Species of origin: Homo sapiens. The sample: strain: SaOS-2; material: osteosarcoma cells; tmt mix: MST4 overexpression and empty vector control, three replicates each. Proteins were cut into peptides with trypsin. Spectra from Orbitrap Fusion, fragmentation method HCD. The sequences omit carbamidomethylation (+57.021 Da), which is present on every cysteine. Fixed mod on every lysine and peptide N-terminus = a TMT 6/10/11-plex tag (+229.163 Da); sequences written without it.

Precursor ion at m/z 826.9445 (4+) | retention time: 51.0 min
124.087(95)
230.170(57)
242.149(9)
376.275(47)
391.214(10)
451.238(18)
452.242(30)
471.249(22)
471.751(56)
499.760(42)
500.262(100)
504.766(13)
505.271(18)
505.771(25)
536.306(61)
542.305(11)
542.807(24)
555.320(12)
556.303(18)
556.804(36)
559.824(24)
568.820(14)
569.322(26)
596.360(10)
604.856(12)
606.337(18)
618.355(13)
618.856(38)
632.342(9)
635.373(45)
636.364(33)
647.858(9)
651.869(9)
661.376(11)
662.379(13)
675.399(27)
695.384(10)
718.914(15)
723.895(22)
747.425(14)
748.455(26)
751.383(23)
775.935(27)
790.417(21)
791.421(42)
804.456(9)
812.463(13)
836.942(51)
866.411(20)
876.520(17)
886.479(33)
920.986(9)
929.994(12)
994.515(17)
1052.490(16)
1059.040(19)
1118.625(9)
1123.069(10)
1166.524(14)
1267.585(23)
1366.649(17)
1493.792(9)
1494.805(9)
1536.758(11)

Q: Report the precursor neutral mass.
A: The neutral mass is 3303.749 Da, from (m/z − 1.00728) × 4.

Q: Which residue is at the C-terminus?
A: It is lysine (K).

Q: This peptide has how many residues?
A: 24 residues.

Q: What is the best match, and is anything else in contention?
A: SLSDKEPSSGPEVSEEQALQLVCK
ID confidence: 0.99

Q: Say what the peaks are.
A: 376.275 (y1) | 536.306 (y2) | 635.373 (y3) | 748.455 (y4) | 876.520 (y5) | 632.342 (b4) | 559.824 (b6(2+)) | 651.869 (b8(2+)) | 695.384 (b9(2+)) | 723.895 (b10(2+)) | 836.942 (b12(2+)) | 886.479 (b13(2+)) | 929.994 (b14(2+)) | 994.515 (b15(2+)) | 1059.040 (b16(2+)) | 1123.069 (b17(2+)) | 618.355 (y3-NH3) | 920.986 (b14-H2O(2+)) | 230.170 (cleaved tag)

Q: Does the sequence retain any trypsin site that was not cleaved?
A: 1 skipped, after K5.